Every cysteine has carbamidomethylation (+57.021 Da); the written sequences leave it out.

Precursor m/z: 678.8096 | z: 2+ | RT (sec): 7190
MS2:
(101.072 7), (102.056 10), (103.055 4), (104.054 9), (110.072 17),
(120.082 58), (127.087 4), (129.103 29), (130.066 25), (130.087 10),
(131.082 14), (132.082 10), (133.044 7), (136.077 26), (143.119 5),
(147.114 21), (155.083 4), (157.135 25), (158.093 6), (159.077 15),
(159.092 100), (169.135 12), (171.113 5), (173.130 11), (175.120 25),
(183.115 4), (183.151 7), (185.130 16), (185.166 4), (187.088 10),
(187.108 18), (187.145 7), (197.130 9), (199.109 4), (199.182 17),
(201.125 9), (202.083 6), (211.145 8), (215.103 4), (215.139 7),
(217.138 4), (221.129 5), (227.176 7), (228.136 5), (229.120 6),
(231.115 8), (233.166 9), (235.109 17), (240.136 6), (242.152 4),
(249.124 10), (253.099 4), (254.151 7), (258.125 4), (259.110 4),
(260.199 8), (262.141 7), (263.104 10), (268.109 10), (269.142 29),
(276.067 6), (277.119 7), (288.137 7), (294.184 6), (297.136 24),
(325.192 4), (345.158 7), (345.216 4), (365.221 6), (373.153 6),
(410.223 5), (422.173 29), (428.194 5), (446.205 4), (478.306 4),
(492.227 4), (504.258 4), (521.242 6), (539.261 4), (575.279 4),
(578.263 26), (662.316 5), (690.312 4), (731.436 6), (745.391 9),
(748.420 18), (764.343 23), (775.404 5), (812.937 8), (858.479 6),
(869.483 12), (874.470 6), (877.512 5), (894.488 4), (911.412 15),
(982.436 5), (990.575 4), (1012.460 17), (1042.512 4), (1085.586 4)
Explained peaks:
120.082  immonium F
129.103  y1-H2O
130.087  y1-NH3
131.082  a2
133.044  immonium C(cam)
147.114  y1
159.077  b2
159.092  immonium W
262.141  y2
345.158  b3
422.173  y3
428.194  b4-H2O
446.205  b4
492.227  internal TFWG
521.242  y4
578.263  y5
764.343  y6
911.412  y7
1012.460  y8
Sequence: SAWTFWGVCDK [99%]
Theoretical neutral mass: 1355.5969 Da; Explained intensity: 37%; Bond coverage: 9 of 10; Organism: Candida albicans; Measured neutral mass: 1355.605 Da; Residues whose order the peaks leave open: S1-A2

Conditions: Sample species: Candida albicans. The study examines how loss of the main mitochondrial RNA-degrading complex (mtEXO) changes the mitochondrial proteome of Candida albicans. Proteins from mitochondria isolated from mutant and control strains were compared by LC-MS/MS. Proteolysis: trypsin. Fragment spectra were generated by HCD and measured on LTQ Orbitrap Elite.